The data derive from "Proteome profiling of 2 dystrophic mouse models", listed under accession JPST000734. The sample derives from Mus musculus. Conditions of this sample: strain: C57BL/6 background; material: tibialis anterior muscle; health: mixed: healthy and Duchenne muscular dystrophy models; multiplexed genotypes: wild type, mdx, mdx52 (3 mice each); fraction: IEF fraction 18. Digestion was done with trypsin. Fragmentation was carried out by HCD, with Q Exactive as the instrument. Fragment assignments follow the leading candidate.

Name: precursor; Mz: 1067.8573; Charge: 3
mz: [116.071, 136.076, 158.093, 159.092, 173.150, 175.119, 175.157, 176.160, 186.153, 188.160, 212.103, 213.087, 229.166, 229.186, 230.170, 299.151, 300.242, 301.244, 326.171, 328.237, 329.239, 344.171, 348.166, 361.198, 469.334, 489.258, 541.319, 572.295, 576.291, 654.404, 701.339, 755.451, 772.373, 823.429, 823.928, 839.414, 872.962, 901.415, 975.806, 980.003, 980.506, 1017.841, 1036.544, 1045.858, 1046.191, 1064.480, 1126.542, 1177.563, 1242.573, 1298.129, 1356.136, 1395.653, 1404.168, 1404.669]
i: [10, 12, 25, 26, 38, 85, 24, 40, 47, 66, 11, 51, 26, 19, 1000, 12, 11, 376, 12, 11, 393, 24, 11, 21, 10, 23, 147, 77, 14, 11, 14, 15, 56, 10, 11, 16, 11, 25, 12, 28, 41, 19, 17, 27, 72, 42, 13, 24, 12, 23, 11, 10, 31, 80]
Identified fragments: 175.12 is y1 +R, 361.20 is y2 +W, 489.26 is y3 +Q, 329.24 is b1 +(tmt)-V, 541.32 is b3 +PD, 654.40 is b4 +I, 755.45 is b5 +T, 823.43 is b11++, 872.96 is b12++ +V, 158.09 is y1-NH3, 344.17 is y2-NH3, 572.30 is y4-CH4SO, 701.34 is y5-CH4SO, 772.37 is y6-CH4SO, 901.42 is y7-CH4SO, 1064.48 is y8-CH4SO, 1177.56 is y9-CH4SO, 301.24 is a1, 326.17 is int(PDI), 136.08 is imm Y, 159.09 is imm W, 230.17 is intact tag, 823.93 is b11++ 13C
Possible identities:
1) (tmt)-VPDITECK(tmt)EGDVLCIYEAEM(ox)QWR	probable, 90%
Modifications: a TMT 6/10/11-plex tag on the N-terminus, a TMT 6/10/11-plex tag on K8 and oxidation on M20
Elemental formula: C134[13C]8H223N31[15N]2O44S3
Monoisotopic mass: 3200.5598 Da
Intensity explained: 75%
Protein: NADH dehydrogenase [ubiquinone] 1 beta subcomplex subunit 10 (Ndufb10, Q9DCS9)
Protein positions: 71-93
Protein's organism: Mus musculus
Order not fixed by the main ion series: P2-D3, E6-D11, L13-M20